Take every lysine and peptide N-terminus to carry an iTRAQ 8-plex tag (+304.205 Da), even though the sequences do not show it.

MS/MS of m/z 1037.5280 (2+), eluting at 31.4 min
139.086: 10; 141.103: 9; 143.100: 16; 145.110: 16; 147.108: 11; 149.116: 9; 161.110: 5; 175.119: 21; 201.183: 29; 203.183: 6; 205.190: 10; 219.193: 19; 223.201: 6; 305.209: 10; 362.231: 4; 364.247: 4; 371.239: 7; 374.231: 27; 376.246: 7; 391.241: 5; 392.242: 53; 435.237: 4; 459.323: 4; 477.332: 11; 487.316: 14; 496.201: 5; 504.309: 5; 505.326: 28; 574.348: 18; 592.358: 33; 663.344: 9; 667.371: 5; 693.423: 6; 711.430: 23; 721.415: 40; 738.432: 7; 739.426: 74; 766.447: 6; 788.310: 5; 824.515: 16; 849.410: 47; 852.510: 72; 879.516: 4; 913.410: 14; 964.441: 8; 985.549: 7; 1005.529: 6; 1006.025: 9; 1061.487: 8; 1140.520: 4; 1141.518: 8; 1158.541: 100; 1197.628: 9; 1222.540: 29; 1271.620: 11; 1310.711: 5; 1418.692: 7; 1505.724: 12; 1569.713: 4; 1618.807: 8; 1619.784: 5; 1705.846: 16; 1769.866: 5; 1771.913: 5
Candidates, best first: {"SISFIPPDGEYELM[Oxidation]R": "near certain"}
Neutral mass: 2073.041 Da
Matched peaks:
1158.541  y10-CH4SO
739.426  b4
852.510  b5
392.242  b1
849.410  y7-CH4SO
721.415  b4-H2O
592.358  b3
1222.540  y10
505.326  b2
711.430  a4
175.119  y1
574.348  b3-H2O
824.515  a5
913.410  y7
487.316  b2-H2O
1505.724  y13-CH4SO
1271.620  y11-CH4SO
477.332  a2
305.209  intact tag
1006.025  precursor-CH4SO 2+ isotope
663.344  y5-CH4SO
1061.487  y9-CH4SO
1618.807  y14-CH4SO
371.239  y3-CH4SO
1418.692  y12-CH4SO
1005.529  precursor-CH4SO 2+
496.201  int(PPDGE)
435.237  y3
1569.713  y13
364.247  a1

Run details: Source species: Acanthochromis polyacanthus. The sample: material: whole brain; time: juvenile, 5 weeks old; extract: protein, tryptic peptides, SCX fractionated; mixed channels: control and elevated CO2 (short-term, long-term, inter-generational) for sensitive and tolerant parental phenotypes. Enzyme: trypsin. Instrument | Q Exactive HF.